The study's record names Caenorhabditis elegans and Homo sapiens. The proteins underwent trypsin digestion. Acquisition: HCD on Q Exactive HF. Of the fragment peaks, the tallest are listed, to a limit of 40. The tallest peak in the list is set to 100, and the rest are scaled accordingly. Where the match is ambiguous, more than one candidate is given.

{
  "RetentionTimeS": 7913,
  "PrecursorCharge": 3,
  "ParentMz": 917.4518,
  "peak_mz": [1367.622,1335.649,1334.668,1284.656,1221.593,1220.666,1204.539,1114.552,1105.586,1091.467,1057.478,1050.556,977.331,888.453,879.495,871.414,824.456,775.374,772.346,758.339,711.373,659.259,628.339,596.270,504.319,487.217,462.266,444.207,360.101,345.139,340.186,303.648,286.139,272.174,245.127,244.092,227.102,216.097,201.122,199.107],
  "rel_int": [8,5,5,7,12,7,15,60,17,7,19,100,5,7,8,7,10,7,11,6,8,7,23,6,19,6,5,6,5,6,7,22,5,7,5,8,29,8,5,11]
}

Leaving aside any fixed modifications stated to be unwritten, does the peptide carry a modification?
Yes (oxidation on M18).

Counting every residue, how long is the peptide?
Its length is 23 residues.

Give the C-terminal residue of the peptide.
Arginine [R].

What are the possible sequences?
* IWDDEIVADFYVAVPEIM(ox)PELNR - very strong, 99%

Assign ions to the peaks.
a2 at 272.174, internal-VAD at 286.139, internal-PEI at 340.186, internal-DDE at 360.101, internal-PEIM(ox) at 487.217, y5 at 628.339, b5 at 659.259, y6-64 at 711.373, y6-17 at 758.339, b6 at 772.346, y6 at 775.374, y7-64 at 824.456, b7 at 871.414, y7 at 888.453, y9-64 at 1050.556, b9 at 1057.478, y9 at 1114.552, b10 at 1204.539, y11 at 1284.656, b11 at 1367.622